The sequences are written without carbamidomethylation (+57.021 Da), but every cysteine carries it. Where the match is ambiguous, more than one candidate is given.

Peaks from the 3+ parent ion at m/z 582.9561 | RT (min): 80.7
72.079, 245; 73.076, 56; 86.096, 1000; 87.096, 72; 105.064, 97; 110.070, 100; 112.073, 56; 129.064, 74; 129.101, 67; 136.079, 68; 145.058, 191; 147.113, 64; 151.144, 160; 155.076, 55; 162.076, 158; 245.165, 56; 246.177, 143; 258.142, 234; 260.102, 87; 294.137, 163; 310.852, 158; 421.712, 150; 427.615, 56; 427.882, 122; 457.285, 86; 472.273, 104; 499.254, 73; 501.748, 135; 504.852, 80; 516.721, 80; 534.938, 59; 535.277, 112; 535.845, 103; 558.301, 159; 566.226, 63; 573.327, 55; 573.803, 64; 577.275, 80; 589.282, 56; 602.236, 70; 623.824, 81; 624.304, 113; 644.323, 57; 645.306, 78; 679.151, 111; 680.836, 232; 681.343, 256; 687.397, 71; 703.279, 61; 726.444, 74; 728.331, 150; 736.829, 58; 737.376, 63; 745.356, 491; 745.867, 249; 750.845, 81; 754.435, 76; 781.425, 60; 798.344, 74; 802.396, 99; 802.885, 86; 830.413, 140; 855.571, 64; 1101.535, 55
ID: SGIENMLMHYVPEVK, very strong
Molecular formula: C77H123N19O23S2; Calculated mass: 1745.8481 Da; Share of listed intensity explained: 51%; Bonds covered: 10 of 14; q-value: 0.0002; Protein match: NifU-like protein 4 (L484_018328, W9QGE4); Position in protein: 252-266; Observed mass: 1745.846 Da; Order not fixed by the main ion series: M8-V11, P12-E13
Peak assignments:
72.079 → Imm-V
86.096 → Imm-L/I
110.070 → Imm-H
129.101 → y1-18
145.058 → b2
147.113 → y1
246.177 → y2
258.142 → b3
472.273 → y4
501.748 → y8^2+
534.938 → y13^3+
535.277 → y13^3+ isotope
558.301 → y9^2+
577.275 → prec-17^3+
623.824 → y10^2+
680.836 → y11^2+
681.343 → y11^2+ isotope
728.331 → b7-17
745.356 → b7
830.413 → y14^2+

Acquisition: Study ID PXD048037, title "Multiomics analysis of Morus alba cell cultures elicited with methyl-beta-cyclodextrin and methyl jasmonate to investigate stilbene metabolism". The sample material stems from Morus alba. Recorded for this sample: material: suspension culture cells; extract: total protein, phenol extraction, tryptic digest; time: 48 h. The sample was digested using trypsin. Instrument: 6550 iFunnel Q-TOF LC/MS (fragmentation by CID).